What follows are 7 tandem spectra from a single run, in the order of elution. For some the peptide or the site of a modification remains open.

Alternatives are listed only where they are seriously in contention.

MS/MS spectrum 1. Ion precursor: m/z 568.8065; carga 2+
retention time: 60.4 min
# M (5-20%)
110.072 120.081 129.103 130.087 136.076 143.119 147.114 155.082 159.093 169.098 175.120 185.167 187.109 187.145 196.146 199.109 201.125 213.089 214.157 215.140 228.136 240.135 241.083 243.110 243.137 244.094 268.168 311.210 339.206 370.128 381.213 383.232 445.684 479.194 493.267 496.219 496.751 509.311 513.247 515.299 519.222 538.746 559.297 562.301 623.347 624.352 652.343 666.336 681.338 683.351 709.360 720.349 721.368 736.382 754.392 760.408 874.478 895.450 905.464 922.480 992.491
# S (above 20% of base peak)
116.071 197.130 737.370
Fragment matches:
116.071  y1 +P
215.140  y2 +V
383.232  y4 +PA
513.247  b5
683.351  b7 +GL
754.392  b8 +A
922.480  b10 +PA
197.130  y2-H2O
268.168  y3-H2O
496.219  b5-NH3
736.382  b8-H2O
737.370  b8-NH3
905.464  b10-NH3
240.135  int APA
339.206  int GLAP
Proposed peptide: GNNQVGLAPAVP 90%
Modified residues: none; Matched intensity: 38%; Protein: Cathepsin E (Ctse, P70269); Protein positions: 386-397; Stretches of unproven order: G1-V5, G6-L7, P9-A10

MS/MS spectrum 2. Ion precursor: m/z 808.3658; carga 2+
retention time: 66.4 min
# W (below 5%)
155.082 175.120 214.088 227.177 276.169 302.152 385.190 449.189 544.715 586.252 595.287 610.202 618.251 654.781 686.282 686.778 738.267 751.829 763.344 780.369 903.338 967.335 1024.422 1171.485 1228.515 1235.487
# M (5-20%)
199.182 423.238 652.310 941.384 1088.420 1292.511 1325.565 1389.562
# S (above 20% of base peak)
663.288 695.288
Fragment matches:
175.120  y1 +R
276.169  y2 +T
423.238  y3 +F
595.287  y5 +GD
652.310  y6 +G
780.369  y7 +Q
941.384  y8 +C(cm)
1088.420  y9 +M(ox)
544.715  y9^2
1235.487  y10 +F
618.251  y10^2
1292.511  y11 +G
1389.562  y12 +P
695.288  y12^2
751.829  y13^2 +I
227.177  b2 +II
763.344  y7-NH3
1024.422  y9-CH4SO
1171.485  y10-CH4SO
586.252  y10-CH4SO^2
1228.515  y11-CH4SO
1325.565  y12-CH4SO
663.288  y12-CH4SO^2
686.282  y12-H2O^2
686.778  y12-NH3^2
199.182  a2
155.082  int PG
302.152  int PGF
449.189  int PGFM(ox)
610.202  int PGFM(ox)C(cm)
738.267  int PGFM(ox)C(cm)Q
Proposed peptide: IIPGFM(ox)C(cm)QGGDFTR 99%
Modified residues: oxidation on M6 and carboxymethylation on C7; Matched intensity: 97%; Protein: Peptidyl-prolyl cis-trans isomerase A (Ppia, P17742); Protein positions: 56-69; Stretches of unproven order: G10-D11

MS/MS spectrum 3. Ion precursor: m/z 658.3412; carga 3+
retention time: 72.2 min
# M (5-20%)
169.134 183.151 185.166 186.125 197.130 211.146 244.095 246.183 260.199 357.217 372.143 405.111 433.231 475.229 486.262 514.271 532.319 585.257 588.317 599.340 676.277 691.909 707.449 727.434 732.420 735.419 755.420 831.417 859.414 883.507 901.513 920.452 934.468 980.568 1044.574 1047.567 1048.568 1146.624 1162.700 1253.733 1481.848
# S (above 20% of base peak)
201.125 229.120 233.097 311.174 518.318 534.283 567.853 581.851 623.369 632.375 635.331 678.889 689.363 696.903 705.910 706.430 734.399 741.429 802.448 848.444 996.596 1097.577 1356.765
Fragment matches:
260.199  y2 +IK
934.468  y8
1047.567  y9 +L
1146.624  y10 +V
1356.765  y12 +PI
678.889  y12^2
735.419  y13^2 +I
357.217  y3-H2O
848.444  y15-NH3^2
233.097  a2
1048.568  y9+i
Proposed peptide: VC(cm)ENIPIVLC(cm)GNKVDIK 85%
Modified residues: carboxymethylation on C2 and carboxymethylation on C10; Matched intensity: 20%; Protein: GTP-binding nuclear protein Ran (Ran, P62827); Protein positions: 111-127; Stretches of unproven order: V1-N4, P6-I7, C10-D15, I16-K17

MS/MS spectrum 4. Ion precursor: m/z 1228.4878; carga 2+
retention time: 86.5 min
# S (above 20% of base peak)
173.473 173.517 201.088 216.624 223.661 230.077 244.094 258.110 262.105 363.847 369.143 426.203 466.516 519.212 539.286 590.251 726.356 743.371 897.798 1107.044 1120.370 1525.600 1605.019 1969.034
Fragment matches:
262.105  y2 +EN
519.212  y5 +EGA
590.251  y6 +A
230.077  b2 +DN
743.371  b6
244.094  y2-H2O
426.203  b4-H2O
539.286  b5-H2O
726.356  b6-NH3
201.088  int AE
258.110  int AGE
Proposed peptide: DNLTLWTSDSAGEEC(cm)DAAEGAEN 60%

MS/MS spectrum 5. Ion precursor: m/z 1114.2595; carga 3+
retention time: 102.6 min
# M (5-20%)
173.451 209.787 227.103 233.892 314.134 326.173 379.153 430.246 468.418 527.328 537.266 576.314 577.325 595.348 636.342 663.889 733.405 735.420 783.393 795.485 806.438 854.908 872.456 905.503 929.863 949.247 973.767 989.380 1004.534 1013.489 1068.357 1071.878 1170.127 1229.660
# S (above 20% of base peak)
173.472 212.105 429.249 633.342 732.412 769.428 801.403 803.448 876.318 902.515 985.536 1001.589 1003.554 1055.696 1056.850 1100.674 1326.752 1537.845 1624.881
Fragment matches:
429.249  y5
576.314  y6 +F
633.342  y7 +G
732.412  y8 +V
803.448  y9 +A
902.515  y10 +V
1001.589  y11 +V
1326.752  y14 +PEV
1537.845  y16 +PN
769.428  y16^2
1624.881  y17 +S
1003.554  b10
1229.660  b12 +PE
872.456  b9-H2O
985.536  b10-H2O
212.105  int PN
227.103  int PE
326.173  int PEV
595.348  int PEVVVA
636.342  int PNPEVV
Proposed peptide: TISSAGPLYLPESSSLLSPNPEVVVAVGFPGAGK 90%
Modified residues: none; Matched intensity: 60%; Protein: Bifunctional polynucleotide phosphatase/kinase (Pnkp, Q9JLV6); Protein positions: 344-377; Stretches of unproven order: T1-L10, P11-E12, S13-L17, P19-N20, P21-V23, P30-K34

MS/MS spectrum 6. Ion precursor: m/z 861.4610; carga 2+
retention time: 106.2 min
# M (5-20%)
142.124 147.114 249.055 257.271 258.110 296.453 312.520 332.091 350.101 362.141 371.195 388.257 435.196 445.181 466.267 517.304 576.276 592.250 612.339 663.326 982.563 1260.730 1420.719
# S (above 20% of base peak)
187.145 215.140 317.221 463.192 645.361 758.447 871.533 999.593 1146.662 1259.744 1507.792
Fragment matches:
147.114  y1 +K
317.221  y3 +GI
388.257  y4 +A
517.304  y5 +E
645.361  y6 +Q
758.447  y7 +L
871.533  y8 +L
999.593  y9 +Q
1146.662  y10 +F
1259.744  y11 +I
1507.792  y13 +SC(cm)
215.140  b2 +IT
463.192  b4 +SC(cm)
576.276  b5 +I
982.563  y9-NH3
445.181  b4-H2O
187.145  a2
435.196  a4
249.055  int SC(cm)
258.110  int QE
362.141  int SC(cm)I
371.195  int LQE
Proposed peptide: ITSC(cm)IFQLLQEAGIK 99%
Modified residues: carboxymethylation on C4; Matched intensity: 84%; Protein: Bifunctional phosphoribosylaminoimidazole carboxylase/phosphoribosylaminoimidazole succinocarboxamide synthetase (Paics, Q9DCL9); Protein positions: 60-74; Stretches of unproven order: I1-T2, S3-C4, G13-I14

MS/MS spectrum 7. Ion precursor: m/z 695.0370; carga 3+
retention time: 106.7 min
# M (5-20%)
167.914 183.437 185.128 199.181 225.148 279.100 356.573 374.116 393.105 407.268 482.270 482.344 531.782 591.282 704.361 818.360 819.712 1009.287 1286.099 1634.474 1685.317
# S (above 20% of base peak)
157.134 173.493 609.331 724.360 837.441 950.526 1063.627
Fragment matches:
407.268  y3 +FLK
609.331  y5 +SD
724.360  y6 +D
837.441  y7 +L
950.526  y8 +L
1063.627  y9 +L
185.128  b2 +AI
591.282  b5 +QDY
704.361  b6 +L
157.134  a2
279.100  int DY
Proposed peptide: AIQDYLSTQLLLDSDFLK 90%
Modified residues: none; Matched intensity: 52%; Protein: Phosphatidylinositol 3,4,5-trisphosphate 5-phosphatase 1 (Inpp5d, Q9ES52); Protein positions: 186-203; Stretches of unproven order: A1-I2, Q3-Y5, S7-Q9, S14-D15, F16-K18

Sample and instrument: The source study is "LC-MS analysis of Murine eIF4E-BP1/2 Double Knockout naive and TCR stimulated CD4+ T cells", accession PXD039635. Organism: Mus musculus. Recorded for this sample: material: CD4+ T cells. Protease: trypsin. The instrument used was Orbitrap Fusion.